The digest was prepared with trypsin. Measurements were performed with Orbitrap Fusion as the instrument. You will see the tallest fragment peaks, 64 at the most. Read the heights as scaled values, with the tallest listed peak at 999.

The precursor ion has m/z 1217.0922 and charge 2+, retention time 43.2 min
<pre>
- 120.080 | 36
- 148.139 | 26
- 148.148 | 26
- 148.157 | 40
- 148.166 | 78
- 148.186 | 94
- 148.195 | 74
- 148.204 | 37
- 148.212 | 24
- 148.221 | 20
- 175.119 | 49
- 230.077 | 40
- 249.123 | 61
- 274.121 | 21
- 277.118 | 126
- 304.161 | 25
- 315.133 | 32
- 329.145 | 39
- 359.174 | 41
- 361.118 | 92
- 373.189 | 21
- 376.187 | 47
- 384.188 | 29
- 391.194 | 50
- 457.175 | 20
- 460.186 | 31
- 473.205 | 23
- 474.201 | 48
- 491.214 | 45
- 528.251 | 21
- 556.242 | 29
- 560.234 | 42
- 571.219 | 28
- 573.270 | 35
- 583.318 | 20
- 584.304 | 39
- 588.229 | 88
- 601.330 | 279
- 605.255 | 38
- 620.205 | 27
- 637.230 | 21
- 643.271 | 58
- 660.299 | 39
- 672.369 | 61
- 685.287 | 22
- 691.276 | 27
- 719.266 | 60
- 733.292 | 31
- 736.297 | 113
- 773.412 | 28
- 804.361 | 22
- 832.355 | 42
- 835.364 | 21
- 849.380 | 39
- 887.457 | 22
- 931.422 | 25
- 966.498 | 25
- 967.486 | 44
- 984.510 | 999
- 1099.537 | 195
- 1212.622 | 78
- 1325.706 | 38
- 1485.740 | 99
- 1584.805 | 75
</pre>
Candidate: FEVDNMIVC[Carbamidomethyl]LIDPNTAPLSER, probability 0.99
Molecular formula: C105H169N27O35S2
Error: -0.7 ppm
Explained intensity: 78%
Bonds covered: 18 of 20
Measured neutral mass: 2432.170 Da
Assigned peaks: 984.51: y9 | 601.33: y5 | 1099.54: y10 | 277.12: b2 | 736.30: b6 | 1485.74: y13 | 361.12: int(DNM) | 588.23: b5-NH3 | 1212.62: y11 | 1584.81: y14 | 672.37: y6 | 249.12: a2 | 719.27: b6-NH3 | 391.19: y3 | 175.12: y1 | 474.20: int(DNMI) | 376.19: b3 | 491.21: b4 | 967.49: y9-NH3 | 832.36: b7-NH3 | 359.17: int(NMI) | 230.08: int(DN) | 584.30: y5-NH3 | 849.38: b7 | 329.15: int(VDN) | 1325.71: y12 | 605.26: b5 | 120.08: imm(F) | 460.19: int(VDNM) | 384.19: int(PNTA) | 773.41: y7 | 304.16: y2 | 931.42: b8-NH3 | 966.50: y9-H2O | 473.21: b4-H2O | 887.46: y8 | 373.19: int(IVC[Carbamidomethyl]) | 274.12: int(C[Carbamidomethyl]L) | 583.32: y5-H2O